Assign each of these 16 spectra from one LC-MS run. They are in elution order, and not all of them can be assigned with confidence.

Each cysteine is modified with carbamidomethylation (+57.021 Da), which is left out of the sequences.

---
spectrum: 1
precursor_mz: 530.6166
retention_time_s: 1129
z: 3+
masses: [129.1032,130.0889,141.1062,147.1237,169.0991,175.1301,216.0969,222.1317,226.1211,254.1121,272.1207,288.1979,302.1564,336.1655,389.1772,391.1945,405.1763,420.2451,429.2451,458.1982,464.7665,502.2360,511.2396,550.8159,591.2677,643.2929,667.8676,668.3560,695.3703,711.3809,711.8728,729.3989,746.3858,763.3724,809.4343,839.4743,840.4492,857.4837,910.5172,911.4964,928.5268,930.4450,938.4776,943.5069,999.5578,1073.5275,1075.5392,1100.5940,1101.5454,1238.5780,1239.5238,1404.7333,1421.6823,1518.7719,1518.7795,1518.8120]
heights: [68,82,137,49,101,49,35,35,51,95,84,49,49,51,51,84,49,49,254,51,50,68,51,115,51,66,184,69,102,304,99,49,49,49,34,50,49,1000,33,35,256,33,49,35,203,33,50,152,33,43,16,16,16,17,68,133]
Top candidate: APSSFTAAPGERGTIK
ID confidence: 0.90
Monoisotopic mass: 1588.8209 Da
Explained intensity: 60%
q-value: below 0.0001
Marked peaks: y1-H2O (129.10), b2 (169.10), internal APG (226.12), y8-H2O++ (420.25), y8++ (429.25), y9++ (464.77), y11++ (550.82), b6 (591.27), y13++ (667.87), y14++ (711.38), y8-H2O (839.47), y8-NH3 (840.45), y8 (857.48), y9-H2O (910.52), y9-NH3 (911.50), y9 (928.53), y10 (999.56), y11 (1100.59), y14-NH3 (1404.73), y15 (1518.78)

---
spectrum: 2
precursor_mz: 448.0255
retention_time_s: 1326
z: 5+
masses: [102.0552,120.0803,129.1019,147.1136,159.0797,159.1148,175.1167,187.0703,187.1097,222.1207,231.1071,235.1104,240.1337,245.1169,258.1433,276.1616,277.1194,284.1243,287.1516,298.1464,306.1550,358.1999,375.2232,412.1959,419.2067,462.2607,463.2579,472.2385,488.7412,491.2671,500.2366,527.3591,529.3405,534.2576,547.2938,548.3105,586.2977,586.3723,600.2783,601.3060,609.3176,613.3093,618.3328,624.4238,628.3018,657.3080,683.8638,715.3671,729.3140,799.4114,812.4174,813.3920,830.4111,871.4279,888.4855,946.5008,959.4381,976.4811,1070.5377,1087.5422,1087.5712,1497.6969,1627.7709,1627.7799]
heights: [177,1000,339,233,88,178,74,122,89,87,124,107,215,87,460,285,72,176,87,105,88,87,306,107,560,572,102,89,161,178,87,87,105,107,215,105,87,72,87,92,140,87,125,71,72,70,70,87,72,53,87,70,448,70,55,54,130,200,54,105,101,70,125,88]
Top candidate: RFDKPADEKPAEGGEFSVEK
ID confidence: 0.90
Monoisotopic mass: 2235.0808 Da
Explained intensity: 55%
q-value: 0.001
Marked peaks: E immonium (102.06), F immonium (120.08), y1-H2O (129.10), y1 (147.11), internal AD (187.07), y2-H2O (258.14), internal EF (277.12), internal PAD (284.12), b2-NH3 (287.15), b6++ (358.20), y3 (375.22), b3 (419.21), y4 (462.26), b4 (547.29), y5 (609.32), b7-H2O (812.42), b7-NH3 (813.39), b7 (830.41), b9-NH3 (1070.54), b9 (1087.54), b15 (1627.77)

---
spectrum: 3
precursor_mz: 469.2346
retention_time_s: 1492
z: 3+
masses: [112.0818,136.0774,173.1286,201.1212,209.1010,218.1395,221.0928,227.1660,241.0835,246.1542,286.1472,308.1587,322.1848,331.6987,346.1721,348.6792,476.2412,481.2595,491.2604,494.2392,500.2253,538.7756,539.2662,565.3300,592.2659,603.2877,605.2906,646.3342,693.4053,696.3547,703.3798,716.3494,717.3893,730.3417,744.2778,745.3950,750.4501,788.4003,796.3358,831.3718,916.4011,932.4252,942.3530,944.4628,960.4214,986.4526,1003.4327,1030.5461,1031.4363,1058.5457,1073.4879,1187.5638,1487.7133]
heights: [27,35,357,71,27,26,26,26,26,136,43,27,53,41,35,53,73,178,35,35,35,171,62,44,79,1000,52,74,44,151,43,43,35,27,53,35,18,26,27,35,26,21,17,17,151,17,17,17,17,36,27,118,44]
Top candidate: SLEDSLRETEAR
ID confidence: 0.99
Monoisotopic mass: 1404.6845 Da
Explained intensity: 57%
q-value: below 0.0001
Marked peaks: a2 (173.13), b2 (201.12), y2 (246.15), internal RE (286.15), y4 (476.24), y8++ (481.26), y9++ (538.78), y10++ (603.29), y5 (605.29), y8-NH3 (944.46), y10-H2O (1187.56)

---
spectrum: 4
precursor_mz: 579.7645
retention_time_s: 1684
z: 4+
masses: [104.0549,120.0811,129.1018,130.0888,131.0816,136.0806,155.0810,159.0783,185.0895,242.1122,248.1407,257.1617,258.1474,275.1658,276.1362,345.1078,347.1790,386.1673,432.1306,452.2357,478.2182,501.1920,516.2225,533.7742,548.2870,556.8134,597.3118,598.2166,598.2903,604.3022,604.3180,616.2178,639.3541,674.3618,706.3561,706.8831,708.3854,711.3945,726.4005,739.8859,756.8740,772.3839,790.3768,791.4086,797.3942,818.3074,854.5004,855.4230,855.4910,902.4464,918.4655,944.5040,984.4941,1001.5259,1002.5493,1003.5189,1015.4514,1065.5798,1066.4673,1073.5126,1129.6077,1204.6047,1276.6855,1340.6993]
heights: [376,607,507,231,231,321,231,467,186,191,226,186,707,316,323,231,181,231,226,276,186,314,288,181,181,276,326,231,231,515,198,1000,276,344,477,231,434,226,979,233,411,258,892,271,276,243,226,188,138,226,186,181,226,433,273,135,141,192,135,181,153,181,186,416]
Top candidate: TGPSSNDDMAFQFKPRM[Oxidation]DQK
ID confidence: 0.90
Monoisotopic mass: 2315.0311 Da
Explained intensity: 44%
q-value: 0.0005
Marked peaks: M immonium (104.05), F immonium (120.08), y1-H2O (129.10), y1-NH3 (130.09), a2 (131.08), b2 (159.08), internal GPS (242.11), y2-H2O (257.16), y2-NH3 (258.15), internal PSSN (386.17), internal PSSND (501.19), internal PRM[Oxidation]D (516.22), y9++ (597.31), internal PSSNDD (616.22), y11-CH4SO++ (674.36), y11++ (706.36), y6-H2O (772.38), y6 (790.38), y7 (918.47), y9-CH4SO (1129.61), y10-CH4SO (1276.69), y10 (1340.70)

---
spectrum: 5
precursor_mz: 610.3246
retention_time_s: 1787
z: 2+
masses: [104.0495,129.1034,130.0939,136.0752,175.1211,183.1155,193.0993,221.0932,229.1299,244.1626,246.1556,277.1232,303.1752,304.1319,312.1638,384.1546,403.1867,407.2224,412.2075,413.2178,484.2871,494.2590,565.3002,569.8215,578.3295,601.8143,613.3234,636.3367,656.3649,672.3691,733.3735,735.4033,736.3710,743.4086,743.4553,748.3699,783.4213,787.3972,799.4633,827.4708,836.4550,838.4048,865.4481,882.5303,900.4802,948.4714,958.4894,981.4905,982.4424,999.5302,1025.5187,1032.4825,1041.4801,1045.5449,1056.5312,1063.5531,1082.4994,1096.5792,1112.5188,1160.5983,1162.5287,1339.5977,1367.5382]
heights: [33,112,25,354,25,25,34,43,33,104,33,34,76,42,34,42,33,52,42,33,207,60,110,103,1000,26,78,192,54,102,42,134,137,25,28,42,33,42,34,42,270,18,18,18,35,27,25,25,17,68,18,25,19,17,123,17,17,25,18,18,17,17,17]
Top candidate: RVLDELTM[Oxidation]AR
ID confidence: 0.90
Monoisotopic mass: 1218.6391 Da
Explained intensity: 39%
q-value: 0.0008
Marked peaks: y1 (175.12), y2-NH3 (229.13), y2 (246.16), b4 (484.29), parent-CH4SO++ (578.33), parent-NH3++ (601.81), b5 (613.32), y6-CH4SO (672.37), y6 (736.37), y7-CH4SO (787.40), b7 (827.47), y8-CH4SO (900.48), b9 (1045.54), y9 (1063.55)

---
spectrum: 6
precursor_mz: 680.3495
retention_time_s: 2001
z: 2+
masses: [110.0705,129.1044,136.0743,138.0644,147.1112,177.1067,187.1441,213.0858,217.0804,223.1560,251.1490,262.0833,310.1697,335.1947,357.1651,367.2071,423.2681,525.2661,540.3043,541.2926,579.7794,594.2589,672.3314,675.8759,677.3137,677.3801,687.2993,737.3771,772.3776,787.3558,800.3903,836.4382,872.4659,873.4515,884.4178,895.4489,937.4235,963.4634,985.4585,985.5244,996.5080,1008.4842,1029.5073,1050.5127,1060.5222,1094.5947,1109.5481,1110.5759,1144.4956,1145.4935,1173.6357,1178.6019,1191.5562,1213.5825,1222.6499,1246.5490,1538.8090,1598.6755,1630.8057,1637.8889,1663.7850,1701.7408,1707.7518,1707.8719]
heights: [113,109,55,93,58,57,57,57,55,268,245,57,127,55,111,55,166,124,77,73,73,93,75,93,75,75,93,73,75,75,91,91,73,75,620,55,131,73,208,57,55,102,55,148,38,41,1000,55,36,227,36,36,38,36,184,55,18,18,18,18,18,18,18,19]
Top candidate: HITGDQLGDLYK
ID confidence: 0.99
Monoisotopic mass: 1358.6830 Da
Explained intensity: 41%
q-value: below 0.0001
Marked peaks: H immonium (110.07), Y immonium (136.07), y1 (147.11), a2 (223.16), b2 (251.15), y2 (310.17), y3 (423.27), y7 (836.44), b9 (937.42), y9 (1008.48), b10 (1050.51), y10 (1109.55), b11 (1213.58), y11 (1222.65)

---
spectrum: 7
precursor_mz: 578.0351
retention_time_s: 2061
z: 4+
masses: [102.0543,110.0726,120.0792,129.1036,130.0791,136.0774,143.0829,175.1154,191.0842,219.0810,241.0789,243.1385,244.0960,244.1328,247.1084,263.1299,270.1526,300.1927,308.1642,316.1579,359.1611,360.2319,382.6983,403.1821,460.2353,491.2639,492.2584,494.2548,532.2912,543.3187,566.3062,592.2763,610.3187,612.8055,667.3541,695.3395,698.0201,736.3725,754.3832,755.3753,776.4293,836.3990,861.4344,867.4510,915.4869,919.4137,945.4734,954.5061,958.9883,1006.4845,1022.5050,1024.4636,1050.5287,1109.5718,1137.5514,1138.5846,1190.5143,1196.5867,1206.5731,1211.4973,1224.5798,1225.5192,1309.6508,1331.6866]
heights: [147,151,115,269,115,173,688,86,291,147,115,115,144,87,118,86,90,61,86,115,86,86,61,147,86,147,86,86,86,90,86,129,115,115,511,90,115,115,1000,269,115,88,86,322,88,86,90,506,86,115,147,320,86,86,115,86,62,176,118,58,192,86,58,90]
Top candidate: SMSSSSSRPFTSLSLSGGYSKR
ID confidence: 0.90
Monoisotopic mass: 2308.1118 Da
Explained intensity: 36%
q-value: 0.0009
Marked peaks: F immonium (120.08), Y immonium (136.08), a2 (191.08), b2 (219.08), y5 (610.32), y6 (667.35), y7-H2O (736.37), y7 (754.38), y8 (867.45), y17++ (915.49), y9 (954.51), y18++ (958.99), b12-NH3 (1225.52)

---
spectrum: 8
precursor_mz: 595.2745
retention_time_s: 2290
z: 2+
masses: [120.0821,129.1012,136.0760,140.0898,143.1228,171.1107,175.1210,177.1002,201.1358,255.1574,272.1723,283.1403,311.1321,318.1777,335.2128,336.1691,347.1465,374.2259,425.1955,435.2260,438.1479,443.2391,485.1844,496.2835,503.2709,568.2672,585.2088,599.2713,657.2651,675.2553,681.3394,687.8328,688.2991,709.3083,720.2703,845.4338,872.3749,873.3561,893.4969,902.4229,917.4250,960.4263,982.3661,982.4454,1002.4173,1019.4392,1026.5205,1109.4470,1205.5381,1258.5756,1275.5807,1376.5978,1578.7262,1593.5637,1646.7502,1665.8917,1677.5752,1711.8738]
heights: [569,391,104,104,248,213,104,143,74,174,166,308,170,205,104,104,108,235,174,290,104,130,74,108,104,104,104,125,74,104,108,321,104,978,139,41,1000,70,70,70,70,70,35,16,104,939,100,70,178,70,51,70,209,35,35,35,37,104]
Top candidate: GIFYNCYPR
ID confidence: 0.99
Monoisotopic mass: 1188.5386 Da
Explained intensity: 44%
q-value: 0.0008
Marked peaks: F immonium (120.08), Y immonium (136.08), b2 (171.11), y1 (175.12), y2 (272.17), b3 (318.18), internal FYNC (585.21), y5 (709.31), y6 (872.37), y7-NH3 (1002.42), y7 (1019.44)

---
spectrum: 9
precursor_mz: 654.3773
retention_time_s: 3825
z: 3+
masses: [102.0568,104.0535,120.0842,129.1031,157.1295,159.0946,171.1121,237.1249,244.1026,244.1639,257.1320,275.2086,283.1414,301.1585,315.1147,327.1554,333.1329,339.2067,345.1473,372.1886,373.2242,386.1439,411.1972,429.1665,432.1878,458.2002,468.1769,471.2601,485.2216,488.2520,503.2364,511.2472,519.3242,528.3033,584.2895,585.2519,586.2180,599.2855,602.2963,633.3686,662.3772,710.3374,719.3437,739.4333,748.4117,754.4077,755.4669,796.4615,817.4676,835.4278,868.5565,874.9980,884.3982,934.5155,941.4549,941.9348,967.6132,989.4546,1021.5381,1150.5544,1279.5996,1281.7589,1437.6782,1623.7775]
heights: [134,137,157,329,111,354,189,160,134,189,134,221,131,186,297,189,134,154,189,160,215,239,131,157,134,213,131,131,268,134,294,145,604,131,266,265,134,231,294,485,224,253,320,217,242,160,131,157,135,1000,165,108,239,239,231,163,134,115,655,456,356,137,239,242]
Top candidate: ALGQNPVNAEVLKVLGNPK
ID confidence: 0.90
Monoisotopic mass: 1960.1106 Da
Explained intensity: 12%
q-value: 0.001
Marked peaks: y1-H2O (129.10), a2 (157.13), y2 (244.16), y5 (528.30), y14++ (739.43), y7 (755.47), y15++ (796.46), y8 (868.56), y9 (967.61), y12 (1281.76)

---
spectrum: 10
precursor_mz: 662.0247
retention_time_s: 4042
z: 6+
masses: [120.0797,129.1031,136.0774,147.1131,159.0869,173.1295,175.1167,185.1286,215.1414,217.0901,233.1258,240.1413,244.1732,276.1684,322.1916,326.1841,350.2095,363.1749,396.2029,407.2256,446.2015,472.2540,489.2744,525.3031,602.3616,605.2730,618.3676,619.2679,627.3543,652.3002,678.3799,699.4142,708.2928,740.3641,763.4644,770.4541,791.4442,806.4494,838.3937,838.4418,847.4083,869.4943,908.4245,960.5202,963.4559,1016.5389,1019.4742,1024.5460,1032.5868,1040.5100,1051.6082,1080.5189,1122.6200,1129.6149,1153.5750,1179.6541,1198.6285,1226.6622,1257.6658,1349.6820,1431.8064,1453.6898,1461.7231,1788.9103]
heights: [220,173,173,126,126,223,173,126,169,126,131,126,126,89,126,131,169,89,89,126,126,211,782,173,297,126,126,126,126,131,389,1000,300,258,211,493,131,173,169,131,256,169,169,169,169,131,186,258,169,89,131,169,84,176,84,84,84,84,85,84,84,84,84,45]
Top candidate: ITTLGSSHGVHSTVQSEILQPVQNPNLPYVAPISGGLR
ID confidence: 0.60
Marked peaks: Y immonium (136.08), y1 (175.12), b2 (215.14), y7++ (350.21), y5-NH3 (472.25), y5 (489.27), internal PISGGL (525.30), y6 (602.36), y7 (699.41), y8 (770.45), y10 (1032.59), y11 (1129.61), y22-NH3++ (1179.65), b24++ (1257.67)

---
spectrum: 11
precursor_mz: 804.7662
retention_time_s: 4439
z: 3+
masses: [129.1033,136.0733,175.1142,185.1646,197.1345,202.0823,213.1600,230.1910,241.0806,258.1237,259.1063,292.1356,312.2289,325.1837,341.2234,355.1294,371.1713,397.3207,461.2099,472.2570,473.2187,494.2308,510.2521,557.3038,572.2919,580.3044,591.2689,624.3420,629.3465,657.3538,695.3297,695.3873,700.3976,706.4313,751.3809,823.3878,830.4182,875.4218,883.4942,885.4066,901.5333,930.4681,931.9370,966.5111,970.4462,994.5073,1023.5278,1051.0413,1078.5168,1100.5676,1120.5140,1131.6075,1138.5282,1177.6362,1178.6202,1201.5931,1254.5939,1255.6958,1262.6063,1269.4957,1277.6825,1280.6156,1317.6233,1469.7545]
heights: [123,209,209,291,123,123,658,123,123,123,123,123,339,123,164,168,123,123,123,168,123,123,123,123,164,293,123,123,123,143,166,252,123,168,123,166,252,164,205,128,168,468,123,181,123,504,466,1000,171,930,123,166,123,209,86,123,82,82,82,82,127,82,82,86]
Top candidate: LVVLQTVHRDLDSIQDEYLR
ID confidence: 0.99
Monoisotopic mass: 2411.2809 Da
Explained intensity: 50%
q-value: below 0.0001
Marked peaks: Y immonium (136.07), a2 (185.16), b2 (213.16), b3 (312.23), y4 (580.30), y5 (695.33), b12++ (695.39), y6 (823.39), y13++ (830.42), y15++ (930.47), y16++ (994.51), y8 (1023.53), y17++ (1051.04), y18++ (1100.57), y9-H2O (1120.51), y9 (1138.53)

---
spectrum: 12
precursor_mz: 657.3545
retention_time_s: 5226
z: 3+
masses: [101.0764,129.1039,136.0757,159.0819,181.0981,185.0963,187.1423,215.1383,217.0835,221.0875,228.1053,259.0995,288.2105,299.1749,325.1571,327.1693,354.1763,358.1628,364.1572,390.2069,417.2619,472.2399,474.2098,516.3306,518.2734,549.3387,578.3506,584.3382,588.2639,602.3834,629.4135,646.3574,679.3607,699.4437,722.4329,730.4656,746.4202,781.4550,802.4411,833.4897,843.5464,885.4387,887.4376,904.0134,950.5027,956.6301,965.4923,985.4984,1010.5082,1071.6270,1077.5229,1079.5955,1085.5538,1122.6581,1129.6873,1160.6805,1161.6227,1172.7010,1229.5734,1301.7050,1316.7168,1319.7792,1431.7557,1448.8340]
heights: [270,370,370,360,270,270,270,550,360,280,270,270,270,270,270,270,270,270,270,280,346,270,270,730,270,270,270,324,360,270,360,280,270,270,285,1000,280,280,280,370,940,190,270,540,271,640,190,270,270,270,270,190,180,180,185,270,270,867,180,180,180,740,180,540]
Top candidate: YGSTLEFTDILTLVNRK
ID confidence: 0.99
Monoisotopic mass: 1969.0520 Da
Explained intensity: 39%
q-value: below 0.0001
Marked peaks: y1-H2O (129.10), Y immonium (136.08), internal LEF (390.21), y3 (417.26), y4 (516.33), y10-NH3++ (578.35), y5 (629.41), y6 (730.47), y13++ (781.46), y7 (843.55), y16++ (904.01), y8 (956.63), y10 (1172.70), y11 (1319.78), y12 (1448.83)

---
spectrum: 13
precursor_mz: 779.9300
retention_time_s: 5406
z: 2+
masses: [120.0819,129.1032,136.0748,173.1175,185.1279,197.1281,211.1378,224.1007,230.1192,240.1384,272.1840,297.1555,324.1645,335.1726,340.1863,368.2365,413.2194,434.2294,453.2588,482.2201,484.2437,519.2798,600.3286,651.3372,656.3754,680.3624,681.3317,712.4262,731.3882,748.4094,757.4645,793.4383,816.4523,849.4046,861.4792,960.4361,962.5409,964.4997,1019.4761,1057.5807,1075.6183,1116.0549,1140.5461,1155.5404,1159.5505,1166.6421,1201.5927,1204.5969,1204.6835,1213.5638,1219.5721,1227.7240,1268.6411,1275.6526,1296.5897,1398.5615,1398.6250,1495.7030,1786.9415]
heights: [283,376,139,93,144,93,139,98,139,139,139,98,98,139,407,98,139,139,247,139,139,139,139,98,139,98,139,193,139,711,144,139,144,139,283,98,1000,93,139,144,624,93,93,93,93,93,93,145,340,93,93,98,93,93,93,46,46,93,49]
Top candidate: GSPLEITLPFELSR
ID confidence: 0.90
Monoisotopic mass: 1557.8403 Da
Explained intensity: 44%
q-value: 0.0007
Marked peaks: F immonium (120.08), b3-H2O (224.10), internal PLE (340.19), b5 (484.24), y5 (651.34), b7-H2O (680.36), y6-NH3 (731.39), y6 (748.41), b8-H2O (793.44), y7 (861.48), y8 (962.54), y9 (1075.62), y10 (1204.68)

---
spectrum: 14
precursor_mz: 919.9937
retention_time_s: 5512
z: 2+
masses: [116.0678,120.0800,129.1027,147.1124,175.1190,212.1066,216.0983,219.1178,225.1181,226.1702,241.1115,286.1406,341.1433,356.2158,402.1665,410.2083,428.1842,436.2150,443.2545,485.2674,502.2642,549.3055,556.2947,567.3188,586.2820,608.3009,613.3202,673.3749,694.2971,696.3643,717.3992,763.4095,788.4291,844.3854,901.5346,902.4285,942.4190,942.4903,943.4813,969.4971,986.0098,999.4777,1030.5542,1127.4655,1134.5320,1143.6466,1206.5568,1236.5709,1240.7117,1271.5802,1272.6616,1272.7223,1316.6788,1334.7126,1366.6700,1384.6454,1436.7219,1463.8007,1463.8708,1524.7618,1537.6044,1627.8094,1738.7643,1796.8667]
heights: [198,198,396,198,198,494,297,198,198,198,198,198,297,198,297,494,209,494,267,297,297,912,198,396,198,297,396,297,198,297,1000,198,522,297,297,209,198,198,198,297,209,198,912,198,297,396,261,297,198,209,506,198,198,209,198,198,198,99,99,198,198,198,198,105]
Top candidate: [Gln->pyro-Glu]-QIQTLEIELASQQNLK
ID confidence: 0.90
Monoisotopic mass: 1837.9785 Da
Explained intensity: 37%
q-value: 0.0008
Marked peaks: y1-H2O (129.10), y1 (147.11), b4-H2O (436.22), y4-NH3 (485.27), b5-H2O (549.31), b5 (567.32), y5-NH3 (613.32), b6 (696.36), y6 (717.40), y7 (788.43), y9 (1030.55), y10 (1143.65), y11 (1272.66)

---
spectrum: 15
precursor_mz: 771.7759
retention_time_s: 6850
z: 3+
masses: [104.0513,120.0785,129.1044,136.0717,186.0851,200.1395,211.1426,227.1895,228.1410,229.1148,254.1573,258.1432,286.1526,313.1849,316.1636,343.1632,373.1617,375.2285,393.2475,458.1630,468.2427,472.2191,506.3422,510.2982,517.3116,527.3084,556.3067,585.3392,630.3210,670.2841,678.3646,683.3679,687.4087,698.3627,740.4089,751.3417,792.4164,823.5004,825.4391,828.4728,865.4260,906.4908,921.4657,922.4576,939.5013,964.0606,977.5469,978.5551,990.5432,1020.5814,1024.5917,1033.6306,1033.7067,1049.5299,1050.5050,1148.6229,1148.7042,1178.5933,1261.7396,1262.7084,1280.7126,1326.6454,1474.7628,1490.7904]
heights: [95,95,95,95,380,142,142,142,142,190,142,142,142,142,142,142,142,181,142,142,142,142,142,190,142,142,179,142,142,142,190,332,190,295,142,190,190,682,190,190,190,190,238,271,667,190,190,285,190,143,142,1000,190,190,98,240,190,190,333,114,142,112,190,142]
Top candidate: LLQAQEAAGGILDPILSIYLSK
ID confidence: 0.90
Monoisotopic mass: 2312.2991 Da
Explained intensity: 37%
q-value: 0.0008
Marked peaks: internal LQA (313.18), y4 (510.30), y9++ (517.31), b6 (683.37), internal PILSIY (687.41), y7 (823.50), b8 (825.44), b9-NH3 (865.43), b10-H2O (921.47), b10-NH3 (922.46), b10 (939.50), y9 (1033.63), b12-NH3 (1148.62), y11 (1261.74)

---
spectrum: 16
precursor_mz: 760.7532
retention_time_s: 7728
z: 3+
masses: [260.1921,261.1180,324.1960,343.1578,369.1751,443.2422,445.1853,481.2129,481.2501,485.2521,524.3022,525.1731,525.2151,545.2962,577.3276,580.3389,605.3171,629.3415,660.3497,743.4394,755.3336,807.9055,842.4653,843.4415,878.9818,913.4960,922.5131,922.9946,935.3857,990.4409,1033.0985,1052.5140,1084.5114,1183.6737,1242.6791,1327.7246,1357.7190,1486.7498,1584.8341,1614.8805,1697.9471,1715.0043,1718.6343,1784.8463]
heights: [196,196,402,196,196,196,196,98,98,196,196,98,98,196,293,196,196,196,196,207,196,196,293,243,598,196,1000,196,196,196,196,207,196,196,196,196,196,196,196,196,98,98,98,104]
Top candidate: [Gln->pyro-Glu]-QVLLSAAEAAEMILRVDNIIK
ID confidence: 0.90
Monoisotopic mass: 2279.2559 Da
Explained intensity: 37%
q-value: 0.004
Marked peaks: y2 (260.19), b3 (324.20), internal DNI (343.16), b5 (524.30), b6-H2O (577.33), y13++ (743.44), y16++ (878.98), y17-H2O++ (913.50), y17++ (922.51), y14 (1614.88)

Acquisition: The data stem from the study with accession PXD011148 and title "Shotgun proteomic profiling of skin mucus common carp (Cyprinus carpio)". The sample is from Cyprinus carpio. The study examines how common carp skin mucus proteins change after exposure to the ciliate parasite Ichthyophthirius multifiliis. Fish were exposed by cohabitation with naturally infected gourami, and their skin mucus was sampled at 1 and 9 days post-exposure, alongside non-exposed controls (3 fish per group). The sample: material: skin mucus; treatment: non-exposed control; group: non-exposed control. The peptides come from proteins digested with trypsin. Acquisition was done on TripleTOF 5600.